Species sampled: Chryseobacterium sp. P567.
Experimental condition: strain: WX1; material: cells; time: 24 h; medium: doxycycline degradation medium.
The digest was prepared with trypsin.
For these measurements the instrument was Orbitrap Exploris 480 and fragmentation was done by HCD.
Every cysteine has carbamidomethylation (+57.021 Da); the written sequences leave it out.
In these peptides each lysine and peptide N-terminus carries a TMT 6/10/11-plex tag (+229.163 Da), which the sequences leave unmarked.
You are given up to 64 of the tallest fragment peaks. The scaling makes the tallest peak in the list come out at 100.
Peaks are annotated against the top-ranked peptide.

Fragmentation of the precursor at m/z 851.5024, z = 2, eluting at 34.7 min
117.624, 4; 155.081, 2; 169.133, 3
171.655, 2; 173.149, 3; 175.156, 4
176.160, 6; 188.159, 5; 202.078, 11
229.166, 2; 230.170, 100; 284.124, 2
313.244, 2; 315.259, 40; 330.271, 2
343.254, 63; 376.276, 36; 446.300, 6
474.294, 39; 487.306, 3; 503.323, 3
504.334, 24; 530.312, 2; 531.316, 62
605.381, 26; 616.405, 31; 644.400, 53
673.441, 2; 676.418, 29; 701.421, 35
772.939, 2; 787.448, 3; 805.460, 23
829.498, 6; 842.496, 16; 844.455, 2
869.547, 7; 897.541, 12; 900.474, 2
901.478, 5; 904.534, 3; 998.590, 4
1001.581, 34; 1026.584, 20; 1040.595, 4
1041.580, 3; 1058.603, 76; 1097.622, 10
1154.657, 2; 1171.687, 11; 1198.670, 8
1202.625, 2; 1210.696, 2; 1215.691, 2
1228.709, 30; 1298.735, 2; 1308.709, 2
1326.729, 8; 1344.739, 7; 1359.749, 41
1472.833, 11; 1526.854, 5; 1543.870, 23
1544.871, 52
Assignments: y1 +K = 376.276, y2 +Q = 504.334, y3 +T = 605.381, y4 +A = 676.418, y5 +E = 805.460, y6 +V = 904.534, y7 +P = 1001.581, y8 +G = 1058.603, y9 +I = 1171.687, y10 +G = 1228.709, y11 +M = 1359.749, b1 +I = 343.254, b2 +M = 474.294, b3 +G = 531.316, b4 +I = 644.400, b5 +G = 701.421, b7 +PV = 897.541, b8 +E = 1026.584, b9 +A = 1097.622, b10 +T = 1198.670, b11 +Q = 1326.729, y2-NH3 = 487.306, y5-H2O = 787.448, y8-H2O = 1040.595, y8-NH3 = 1041.580, y9-NH3 = 1154.657, y10-H2O = 1210.696, b11-H2O = 1308.709, a1 = 315.259, a2 = 446.300, a3 = 503.323, a4 = 616.405, a7 = 869.547, a8 = 998.590, a11 = 1298.735, p-H2O++ = 842.496, int(GP) = 155.081, cleaved tag = 230.170
Candidate sequences:
#1 IMGIGPVEATQK: very strong
Chemical formula: C70[13C]8H134N16[15N]2O21S
Monoisotopic mass: 1700.9901 Da
Backbone bonds with an ion: 11 of 11
Stretches of unproven order: none